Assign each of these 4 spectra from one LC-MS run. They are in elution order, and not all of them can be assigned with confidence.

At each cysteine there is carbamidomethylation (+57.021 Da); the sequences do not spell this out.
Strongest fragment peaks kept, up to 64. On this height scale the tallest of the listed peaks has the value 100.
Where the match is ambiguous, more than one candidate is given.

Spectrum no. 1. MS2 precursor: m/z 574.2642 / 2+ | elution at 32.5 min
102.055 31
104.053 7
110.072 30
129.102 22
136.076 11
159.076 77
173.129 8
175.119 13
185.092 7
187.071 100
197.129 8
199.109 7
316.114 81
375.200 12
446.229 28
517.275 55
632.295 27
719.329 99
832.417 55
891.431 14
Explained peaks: 175.119 = y1 +R; 375.200 = y3 +AE; 446.229 = y4 +A; 517.275 = y5 +A; 632.295 = y6 +N(+0.98); 719.329 = y7 +S; 832.417 = y8 +L; 187.071 = b2 +DA; 316.114 = b3 +E; 159.076 = a2; 102.055 = immonium E
Proposed peptides:
1. DAELSN(+0.98)AAAER (99%)
Modified residues: deamidation on N6
Bond coverage: 8 of 10
Measured neutral mass: 1146.514 Da
Stretches of unproven order: D1-A2, A9-E10

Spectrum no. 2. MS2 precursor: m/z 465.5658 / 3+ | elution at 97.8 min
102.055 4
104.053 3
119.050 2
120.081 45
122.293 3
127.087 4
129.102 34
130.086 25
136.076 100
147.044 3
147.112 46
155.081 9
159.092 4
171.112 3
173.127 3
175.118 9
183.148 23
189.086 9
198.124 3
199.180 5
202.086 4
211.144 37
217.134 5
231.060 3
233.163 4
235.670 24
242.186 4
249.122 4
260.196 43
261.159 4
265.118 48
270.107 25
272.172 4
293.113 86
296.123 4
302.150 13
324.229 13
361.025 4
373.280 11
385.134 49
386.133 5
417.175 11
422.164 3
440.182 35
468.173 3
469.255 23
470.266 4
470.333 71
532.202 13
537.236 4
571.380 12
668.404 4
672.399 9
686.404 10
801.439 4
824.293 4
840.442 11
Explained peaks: none made
Proposed peptides: no peptide assigned
Measured neutral mass: 1393.676 Da

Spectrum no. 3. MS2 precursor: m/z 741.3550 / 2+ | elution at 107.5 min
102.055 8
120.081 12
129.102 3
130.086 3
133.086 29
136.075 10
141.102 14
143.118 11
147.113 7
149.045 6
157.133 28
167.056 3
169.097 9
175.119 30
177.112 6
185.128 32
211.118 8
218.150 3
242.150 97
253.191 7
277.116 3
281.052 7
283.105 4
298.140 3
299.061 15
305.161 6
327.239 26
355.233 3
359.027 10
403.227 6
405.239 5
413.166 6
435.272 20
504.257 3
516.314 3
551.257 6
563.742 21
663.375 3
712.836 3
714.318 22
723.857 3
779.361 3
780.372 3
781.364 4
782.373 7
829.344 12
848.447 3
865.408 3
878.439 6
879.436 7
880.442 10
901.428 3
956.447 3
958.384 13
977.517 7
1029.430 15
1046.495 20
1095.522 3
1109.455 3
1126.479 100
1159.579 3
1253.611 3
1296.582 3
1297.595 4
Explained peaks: 175.119 = y1 +R; 551.257 = y4 +FND; 714.318 = y5 +Y; 829.344 = y6 +D; 958.384 = y7 +E; 1029.430 = y8 +A; 1126.479 = y9 +P; 563.742 = y9^2+; 1296.582 = y11 +GL; 185.128 = b2 +AL; 242.150 = b3 +G; 355.233 = b4 +L; 1109.455 = y9-NH3; 157.133 = a2; 327.239 = a4; 141.102 = int PA-CO; 169.097 = int PA; 298.140 = int PAE; 413.166 = int PAED; 102.055 = immonium E; 120.081 = immonium F; 136.075 = immonium Y; 1297.595 = y11 M+1
Proposed peptides:
1. ALGLPAEDYFNDR as its M+1 isotope (99%)
Modified residues: none
Bond coverage: 9 of 12
Measured neutral mass: 1480.695 Da (M+1 peak)
Stretches of unproven order: A1-L2, F10-D12

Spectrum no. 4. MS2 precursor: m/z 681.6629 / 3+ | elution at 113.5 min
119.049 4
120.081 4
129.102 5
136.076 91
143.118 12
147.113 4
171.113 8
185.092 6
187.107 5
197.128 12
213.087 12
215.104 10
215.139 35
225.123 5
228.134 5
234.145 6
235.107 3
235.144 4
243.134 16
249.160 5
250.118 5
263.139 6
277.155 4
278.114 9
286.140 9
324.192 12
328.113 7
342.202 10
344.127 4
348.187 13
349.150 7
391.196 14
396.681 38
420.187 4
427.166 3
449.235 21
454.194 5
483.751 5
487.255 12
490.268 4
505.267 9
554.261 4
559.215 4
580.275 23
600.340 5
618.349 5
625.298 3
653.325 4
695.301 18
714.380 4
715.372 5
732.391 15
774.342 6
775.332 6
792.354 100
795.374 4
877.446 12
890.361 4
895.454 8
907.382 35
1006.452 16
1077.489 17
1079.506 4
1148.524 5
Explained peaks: none made
Proposed peptides: unknown
Measured neutral mass: 2041.967 Da

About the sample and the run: Digestion enzyme: trypsin. Instrument: Q Exactive HF (fragmentation by HCD).